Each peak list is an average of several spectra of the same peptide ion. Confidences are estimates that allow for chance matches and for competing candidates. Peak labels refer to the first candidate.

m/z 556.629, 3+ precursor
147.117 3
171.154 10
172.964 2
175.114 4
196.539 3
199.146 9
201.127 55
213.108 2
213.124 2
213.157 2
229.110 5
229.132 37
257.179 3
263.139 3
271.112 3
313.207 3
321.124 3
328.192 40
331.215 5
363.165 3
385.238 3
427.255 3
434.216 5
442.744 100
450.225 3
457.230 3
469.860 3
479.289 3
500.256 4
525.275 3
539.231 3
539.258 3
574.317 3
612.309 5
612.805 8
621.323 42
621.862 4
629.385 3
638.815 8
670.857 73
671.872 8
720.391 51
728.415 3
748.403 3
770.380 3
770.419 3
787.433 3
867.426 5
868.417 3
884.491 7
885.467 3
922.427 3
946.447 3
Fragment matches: 171.15 is internal VV-CO, 175.11 is y1, 199.15 is internal VV, 201.13 is a2, 229.11 is b2, 313.21 is y2-H2O, 328.19 is b3, 331.22 is y2, 427.26 is b4, 434.22 is y7-NH3++, 442.74 is y7++, 457.23 is internal VEID, 500.26 is y8++, 574.32 is y4, 612.31 is y10-H2O++, 612.81 is y10-NH3++, 621.32 is y10++, 670.86 is y11++, 720.39 is y12++, 770.38 is y6-NH3, 787.43 is y6, 867.43 is y7-NH3, 868.42 is y7-NH3 isotope, 884.49 is y7
ID: DLVVEIDPVNNERR
How sure: secure, 99%
Mods: none
Formula: C70H118N22O25
Theoretical neutral mass: 1666.8638 Da
Bond coverage: 9 of 13
Order not shown by the fragments: D1-L2, E5-I6, V9-N10, N11-E12

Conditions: In terms of species, the sample is from Zea mays. Tandem mass spectra were obtained by CID.